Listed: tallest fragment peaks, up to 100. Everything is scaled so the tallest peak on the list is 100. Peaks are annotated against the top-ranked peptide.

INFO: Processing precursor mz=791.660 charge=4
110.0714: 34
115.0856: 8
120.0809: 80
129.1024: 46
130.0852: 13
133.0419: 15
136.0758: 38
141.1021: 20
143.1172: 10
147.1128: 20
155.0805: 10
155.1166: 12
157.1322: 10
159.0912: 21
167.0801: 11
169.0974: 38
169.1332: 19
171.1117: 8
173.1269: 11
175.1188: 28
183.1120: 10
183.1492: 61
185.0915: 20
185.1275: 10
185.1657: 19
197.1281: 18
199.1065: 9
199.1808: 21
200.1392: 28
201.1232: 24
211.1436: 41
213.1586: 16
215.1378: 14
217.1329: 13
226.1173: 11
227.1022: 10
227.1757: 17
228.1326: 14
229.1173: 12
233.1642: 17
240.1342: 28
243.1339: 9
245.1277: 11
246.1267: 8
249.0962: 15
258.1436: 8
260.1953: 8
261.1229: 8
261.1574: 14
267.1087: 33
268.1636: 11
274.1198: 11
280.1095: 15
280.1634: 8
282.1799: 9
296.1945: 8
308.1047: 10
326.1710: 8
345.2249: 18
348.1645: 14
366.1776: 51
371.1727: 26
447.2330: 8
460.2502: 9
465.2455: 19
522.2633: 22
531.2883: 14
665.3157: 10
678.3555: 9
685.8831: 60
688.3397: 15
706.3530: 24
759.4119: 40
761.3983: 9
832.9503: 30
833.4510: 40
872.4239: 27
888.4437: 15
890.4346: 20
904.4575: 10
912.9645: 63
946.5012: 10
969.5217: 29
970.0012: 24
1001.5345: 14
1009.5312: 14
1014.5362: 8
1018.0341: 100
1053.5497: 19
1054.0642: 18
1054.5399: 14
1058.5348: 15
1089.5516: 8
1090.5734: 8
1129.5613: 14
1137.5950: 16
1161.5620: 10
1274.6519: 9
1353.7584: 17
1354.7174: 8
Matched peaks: 175.1188 [y(1) +R], 130.0852 [y(3)(3+) +RG], 685.8831 [y(12)(2+)], 759.4119 [y(13)(2+) +F], 832.9503 [y(14)(2+) +F], 912.9645 [y(15)(2+) +C[+57.0215]], 1018.0341 [y(17)(2+) +PI], 1053.5497 [y(18)(2+) +A], 1137.5950 [y(20)(2+) +PA], 267.1087 [b(2) +EH], 366.1776 [b(3) +V], 465.2455 [b(4) +V], 522.2633 [b(5) +G], 706.3530 [b(7) +PS], 890.4346 [b(9) +PS], 1058.5348 [b(11) +PA], 1129.5613 [b(12) +A], 904.4575 [y(15)-NH3(2+)], 1009.5312 [y(17)-NH3(2+)], 249.0962 [b(2)-H2O], 348.1645 [b(3)-H2O], 447.2330 [b(4)-H2O], 688.3397 [b(7)-H2O], 872.4239 [b(9)-H2O], 678.3555 [a(7)], 141.1021 [int. PA-CO], 155.0805 [int. GP], 157.1322 [int. AL-CO], 167.0801 [int. PS-H2O], 169.0974 [int. PA], 169.1332 [int. PV-CO], 183.1492 [int. PI-CO], 185.0915 [int. PS], 185.1275 [int. AL], 197.1281 [int. PV], 201.1232 [int. VE-CO], 211.1436 [int. PI], 215.1378 [int. TL], 217.1329 [int. FP-CO], 229.1173 [int. VE], 240.1342 [int. PAA], 245.1277 [int. FP], 246.1267 [int. IC[+57.0215]-CO], 274.1198 [int. IC[+57.0215]], 280.1095 [int. C[+57.0215]F-CO], 282.1799 [int. API], 296.1945 [int. PVV], 308.1047 [int. C[+57.0215]F], 371.1727 [int. PIC[+57.0215]], 665.3157 [int. PIC[+57.0215]FF], 110.0714 [Imm-H], 120.0809 [Imm-F], 133.0419 [Imm-C(cam)], 833.4510 [y(14)(2+) 13C]
Proposed peptide: EHVVGPSPSPAAPIC[+57.0215]FFPVVEALC[+57.0215]TLRGR
Match confidence: very strong, 99%
Modified residues: carbamidomethylation on C15 and carbamidomethylation on C24
Elemental formula: C142H223N39O39S2
Share of listed intensity explained: 66%
Neutral mass: 3162.611 Da

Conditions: Fragmentation was carried out by HCD. The peptides are synthetic standards.